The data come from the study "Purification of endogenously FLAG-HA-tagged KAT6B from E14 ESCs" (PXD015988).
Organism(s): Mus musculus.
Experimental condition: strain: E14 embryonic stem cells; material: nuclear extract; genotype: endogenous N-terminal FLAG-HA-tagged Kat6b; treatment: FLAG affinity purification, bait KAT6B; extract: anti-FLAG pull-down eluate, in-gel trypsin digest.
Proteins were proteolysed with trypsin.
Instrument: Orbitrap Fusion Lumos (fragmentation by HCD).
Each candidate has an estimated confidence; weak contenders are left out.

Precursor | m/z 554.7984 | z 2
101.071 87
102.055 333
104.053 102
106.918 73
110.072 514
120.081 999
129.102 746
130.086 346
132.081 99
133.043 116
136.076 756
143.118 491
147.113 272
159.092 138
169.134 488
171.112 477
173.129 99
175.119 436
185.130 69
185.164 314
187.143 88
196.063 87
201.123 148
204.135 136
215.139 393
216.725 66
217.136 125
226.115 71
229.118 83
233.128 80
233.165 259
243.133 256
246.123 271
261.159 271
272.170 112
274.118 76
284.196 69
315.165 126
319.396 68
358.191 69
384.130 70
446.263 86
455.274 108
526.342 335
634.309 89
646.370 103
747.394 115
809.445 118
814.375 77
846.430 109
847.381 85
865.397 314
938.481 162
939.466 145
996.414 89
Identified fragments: 136.076 imm Y, 129.102 y1-H2O, 143.118 a2, 171.112 b2, 130.086 y1-NH3, 102.055 imm E, 147.113 y1, 938.481 y8, 204.135 y2, 315.165 y3-H2O, 809.445 y7, 646.370 y6, 446.263 y4
ID: VAEYSILEGK
Probability correct: 0.99
Competing matches: none
Chemical formula: C50H81N11O17
Monoisotopic mass: 1107.5812 Da
Mass error: +1.0 ppm
Share of listed intensity explained: 35%
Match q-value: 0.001
Protein match: Centrosomal protein of 120 kDa (Cep120, Q7TSG1)
Location: 705-714
Species: Mus musculus
Neutral mass: 1107.582 Da
Order not shown by the fragments: V1-A2, S5-I6, L7-E8